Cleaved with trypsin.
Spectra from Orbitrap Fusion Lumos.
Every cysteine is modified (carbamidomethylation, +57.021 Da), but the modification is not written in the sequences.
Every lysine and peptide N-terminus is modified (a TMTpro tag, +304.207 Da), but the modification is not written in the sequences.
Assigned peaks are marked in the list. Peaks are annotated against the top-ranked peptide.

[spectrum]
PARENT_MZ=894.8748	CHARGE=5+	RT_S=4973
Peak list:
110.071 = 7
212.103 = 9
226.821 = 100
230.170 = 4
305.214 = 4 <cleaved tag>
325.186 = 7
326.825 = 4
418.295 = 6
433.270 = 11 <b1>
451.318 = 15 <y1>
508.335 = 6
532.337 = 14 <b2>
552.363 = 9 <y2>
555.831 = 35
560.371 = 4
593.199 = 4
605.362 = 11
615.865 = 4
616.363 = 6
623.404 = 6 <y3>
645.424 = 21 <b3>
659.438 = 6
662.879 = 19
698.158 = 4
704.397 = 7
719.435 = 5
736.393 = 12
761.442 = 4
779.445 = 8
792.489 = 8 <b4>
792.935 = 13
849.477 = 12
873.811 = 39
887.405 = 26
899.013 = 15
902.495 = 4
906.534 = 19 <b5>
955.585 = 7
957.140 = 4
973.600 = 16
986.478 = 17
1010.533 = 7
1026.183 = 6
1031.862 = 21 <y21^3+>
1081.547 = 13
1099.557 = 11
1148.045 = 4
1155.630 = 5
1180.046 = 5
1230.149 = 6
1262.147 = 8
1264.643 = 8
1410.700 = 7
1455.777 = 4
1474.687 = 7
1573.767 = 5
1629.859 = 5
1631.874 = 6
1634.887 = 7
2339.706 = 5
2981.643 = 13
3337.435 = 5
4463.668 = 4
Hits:
1) QVIFNPNLFPYENM(+15.99)EGKIDRPEEYADIATK | 0.90
Molecular formula: C184[13C]21H316N42[15N]6O60S
Precursor mass error: -0.5 ppm
Bond coverage: 9 of 29
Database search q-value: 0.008
Neutral mass: 4469.338 Da
Order not shown by the fragments: P6-F9, P10-I27